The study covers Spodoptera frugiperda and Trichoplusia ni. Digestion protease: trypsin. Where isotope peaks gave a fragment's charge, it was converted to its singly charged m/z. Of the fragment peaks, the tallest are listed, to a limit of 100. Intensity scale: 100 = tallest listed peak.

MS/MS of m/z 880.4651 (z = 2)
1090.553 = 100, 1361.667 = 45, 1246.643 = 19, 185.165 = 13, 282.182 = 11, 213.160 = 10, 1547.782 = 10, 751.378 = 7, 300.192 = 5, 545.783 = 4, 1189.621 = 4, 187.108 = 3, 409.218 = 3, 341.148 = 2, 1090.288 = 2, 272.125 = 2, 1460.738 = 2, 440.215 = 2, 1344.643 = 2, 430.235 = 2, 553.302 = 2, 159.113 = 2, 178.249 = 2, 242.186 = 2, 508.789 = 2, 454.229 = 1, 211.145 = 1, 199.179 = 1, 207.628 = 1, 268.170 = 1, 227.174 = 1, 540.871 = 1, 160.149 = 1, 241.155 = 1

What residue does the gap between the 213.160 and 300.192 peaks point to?
For a gap of 87.032, the match is serine (S), with residue mass 87.032.

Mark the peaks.
* 159.113 = VS-CO internal
* 185.165 = a2
* 187.108 = VS internal
* 211.145 = PL internal
* 213.160 = b2
* 272.125 = VN[+0.9840]G internal
* 282.182 = b3-H2O
* 300.192 = b3
* 409.218 = y3
* 454.229 = PLEN internal
* 545.783 = y9++
* 553.302 = b6-H2O
* 751.378 = y6
* 1090.553 = y9
* 1189.621 = y10
* 1246.643 = y11
* 1344.643 = y12-NH3
* 1361.667 = y12
* 1460.738 = y13
* 1547.782 = y14

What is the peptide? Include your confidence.
IVSVN[+0.9840]GVPLENVEYAR
Probability: 0.99

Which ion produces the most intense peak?
The identity of the m/z 1090.553 peak is y9: the last 9 residues (PLENVEYAR), charge 1+.